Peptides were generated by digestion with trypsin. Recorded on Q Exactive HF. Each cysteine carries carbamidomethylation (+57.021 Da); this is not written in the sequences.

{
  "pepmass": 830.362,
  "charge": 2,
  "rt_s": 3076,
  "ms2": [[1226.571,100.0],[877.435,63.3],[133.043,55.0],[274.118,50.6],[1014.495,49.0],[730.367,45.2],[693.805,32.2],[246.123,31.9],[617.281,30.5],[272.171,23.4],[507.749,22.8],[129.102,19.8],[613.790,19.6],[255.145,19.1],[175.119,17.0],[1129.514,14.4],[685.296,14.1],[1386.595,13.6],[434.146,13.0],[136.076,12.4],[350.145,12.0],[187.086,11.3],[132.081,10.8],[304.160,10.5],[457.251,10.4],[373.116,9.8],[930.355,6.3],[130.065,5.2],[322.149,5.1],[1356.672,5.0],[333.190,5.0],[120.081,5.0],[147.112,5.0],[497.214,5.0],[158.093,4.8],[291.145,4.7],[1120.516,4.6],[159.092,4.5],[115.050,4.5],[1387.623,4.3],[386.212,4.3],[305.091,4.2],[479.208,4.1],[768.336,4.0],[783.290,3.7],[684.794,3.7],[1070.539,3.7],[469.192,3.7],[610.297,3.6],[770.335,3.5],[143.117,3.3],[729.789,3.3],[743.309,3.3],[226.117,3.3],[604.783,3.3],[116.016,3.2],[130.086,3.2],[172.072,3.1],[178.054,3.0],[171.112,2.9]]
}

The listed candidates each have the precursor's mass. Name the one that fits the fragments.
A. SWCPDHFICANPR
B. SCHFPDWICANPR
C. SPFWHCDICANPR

Candidate A.

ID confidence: 0.99
Fragment annotation:
* 120.081 = imm F
* 133.043 = imm C(cam)
* 158.093 = y1-NH3+
* 159.092 = imm W
* 175.119 = y1+
* 246.123 = a2+
* 255.145 = y2-NH3+
* 272.171 = y2+
* 274.118 = b2+
* 350.145 = int PDH
* 373.116 = int CPD
* 386.212 = y3+
* 434.146 = b3+
* 457.251 = y4+
* 497.214 = int PDHF
* 507.749 = y8++
* 604.783 = y10-H2O++
* 610.297 = int PDHFI
* 613.790 = y10++
* 617.281 = y5+
* 684.794 = y11-H2O++
* 685.296 = y11-NH3++
* 693.805 = y11++
* 730.367 = y6+
* 743.309 = b12++
* 783.290 = b6+
* 877.435 = y7+
* 930.355 = b7+
* 1014.495 = y8+
* 1129.514 = y9+
* 1226.571 = y10+
* 1386.595 = y11+